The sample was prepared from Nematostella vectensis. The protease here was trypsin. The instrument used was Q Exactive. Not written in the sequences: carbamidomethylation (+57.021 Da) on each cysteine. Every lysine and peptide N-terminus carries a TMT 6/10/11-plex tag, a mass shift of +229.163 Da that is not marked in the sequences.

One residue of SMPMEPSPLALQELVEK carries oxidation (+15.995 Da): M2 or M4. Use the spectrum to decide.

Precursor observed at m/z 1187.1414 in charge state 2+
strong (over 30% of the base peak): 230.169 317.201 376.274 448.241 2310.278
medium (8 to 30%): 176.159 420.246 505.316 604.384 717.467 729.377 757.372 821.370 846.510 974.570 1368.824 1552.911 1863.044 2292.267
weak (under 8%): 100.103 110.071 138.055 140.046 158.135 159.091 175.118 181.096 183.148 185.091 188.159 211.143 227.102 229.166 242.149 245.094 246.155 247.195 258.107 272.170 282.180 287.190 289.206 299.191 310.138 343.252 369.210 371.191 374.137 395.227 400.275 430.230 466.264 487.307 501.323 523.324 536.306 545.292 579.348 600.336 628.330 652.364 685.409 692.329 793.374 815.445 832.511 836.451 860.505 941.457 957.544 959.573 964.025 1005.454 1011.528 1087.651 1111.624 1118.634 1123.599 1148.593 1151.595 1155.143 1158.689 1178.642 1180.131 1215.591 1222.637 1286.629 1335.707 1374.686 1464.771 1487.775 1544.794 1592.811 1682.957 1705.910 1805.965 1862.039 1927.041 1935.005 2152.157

With the modification at M4, the peptide reads SMPM[Oxidation]EPSPLALQELVEK. M4 accounts for b2 at 448.241 and b3 at 545.292, which M2 cannot do.

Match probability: 99%
Labelled peaks:
ion	m/z
y1	376.274
y2	505.316
y3	604.384
y4	717.467
y5	846.510
y6	974.570
y7	1087.651
y8	1158.689
y10	1368.824
y12	1552.911
b1	317.201
b2	448.241
b3	545.292
b4	692.329
b5	821.370
b7	1005.454
b9	1215.591
b10	1286.629
y2-H2O	487.307
y6-NH3	957.544
y15-CH4SO	1862.039
b2-H2O	430.230
b4-CH4SO	628.330
b5-CH4SO	757.372
b7-CH4SO	941.457
b9-CH4SO	1151.595
b10-CH4SO	1222.637
b11-CH4SO	1335.707
b13-CH4SO	1592.811
a1	289.206
a2	420.246
a5	793.374
precursor-CH4SO 2+	1155.143
int. PLA	282.180
int. SPLA	369.210
int. LQE	371.191
int. PM[Oxidation]E	374.137
int. PSPL	395.227
int. PSPLA	466.264
int. PLALQ	523.324
int. PSPLAL	579.348
int. PLALQE	652.364
tag ion	230.169